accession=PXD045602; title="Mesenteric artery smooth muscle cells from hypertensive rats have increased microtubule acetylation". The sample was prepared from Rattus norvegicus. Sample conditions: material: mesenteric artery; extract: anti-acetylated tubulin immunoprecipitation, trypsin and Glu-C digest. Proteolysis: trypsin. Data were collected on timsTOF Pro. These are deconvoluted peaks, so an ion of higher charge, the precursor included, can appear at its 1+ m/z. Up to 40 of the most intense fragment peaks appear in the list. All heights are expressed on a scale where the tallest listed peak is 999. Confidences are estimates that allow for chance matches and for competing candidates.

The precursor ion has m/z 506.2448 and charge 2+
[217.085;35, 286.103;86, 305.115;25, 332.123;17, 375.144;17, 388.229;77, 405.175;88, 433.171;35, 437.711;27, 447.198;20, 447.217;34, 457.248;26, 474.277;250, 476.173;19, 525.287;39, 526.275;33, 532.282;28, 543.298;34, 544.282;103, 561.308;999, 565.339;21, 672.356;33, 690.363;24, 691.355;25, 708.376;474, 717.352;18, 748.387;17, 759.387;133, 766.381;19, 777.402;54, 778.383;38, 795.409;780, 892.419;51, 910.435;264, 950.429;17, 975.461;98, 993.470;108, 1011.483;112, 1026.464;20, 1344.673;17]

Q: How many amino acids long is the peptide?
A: 8 residues long.

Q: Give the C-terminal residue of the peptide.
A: Tryptophan (W).

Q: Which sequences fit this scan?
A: TDSFRVTW
Estimated confidence: 85%
Competing matches: TDSFVRTW 15%

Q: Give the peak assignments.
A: y4 at 561.308, y6 at 795.409, y5 at 708.376, y7 at 910.435, parent at 1011.483, y4-NH3 at 544.282, b3-H2O at 286.103, y6-H2O at 777.402, y7-H2O at 892.419, y6-NH3 at 778.383, b4-H2O at 433.171, y4-H2O at 543.298, y5-NH3 at 691.355, y5-H2O at 690.363

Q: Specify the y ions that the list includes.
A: y4, y5, y6 and y7.

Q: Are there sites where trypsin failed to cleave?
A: 1 in total, after R5.